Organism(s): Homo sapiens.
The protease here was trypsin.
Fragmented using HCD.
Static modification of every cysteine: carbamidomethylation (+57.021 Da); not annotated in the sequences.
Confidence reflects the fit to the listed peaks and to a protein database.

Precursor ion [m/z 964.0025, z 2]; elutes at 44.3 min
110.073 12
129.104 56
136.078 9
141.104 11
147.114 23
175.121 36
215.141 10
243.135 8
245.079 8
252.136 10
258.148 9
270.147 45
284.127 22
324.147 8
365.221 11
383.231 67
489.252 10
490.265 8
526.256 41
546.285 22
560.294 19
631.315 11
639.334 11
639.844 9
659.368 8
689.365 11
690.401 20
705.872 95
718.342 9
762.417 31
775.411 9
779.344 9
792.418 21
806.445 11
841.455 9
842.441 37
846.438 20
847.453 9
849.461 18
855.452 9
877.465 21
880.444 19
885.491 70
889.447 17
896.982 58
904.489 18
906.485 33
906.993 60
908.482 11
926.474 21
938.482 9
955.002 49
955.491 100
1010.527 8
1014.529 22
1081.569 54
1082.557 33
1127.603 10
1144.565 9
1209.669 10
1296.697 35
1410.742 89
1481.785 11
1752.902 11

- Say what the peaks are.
  955.49 is p-NH3 2+, 906.99 is y_16 2+ 13C, 1081.57 is y_9, 955.00 is p-H2O 2+, 842.44 is y_15 2+, 175.12 is y_1, 1296.70 is y_11, 906.49 is y_16 2+, 546.29 is y_4, 877.47 is y_7, 846.44 is b_8, 110.07 is imm(H), 1481.79 is y_13, 1752.90 is b_16, 806.45 is y_6, 631.32 is b_6, 1209.67 is y_10, 639.84 is y_11-H2O 2+, 718.34 is b_7, 659.37 is y_5

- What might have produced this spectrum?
  DKTTGQSKGFAFISFHR
Reliability: 0.99
Other possibilities: none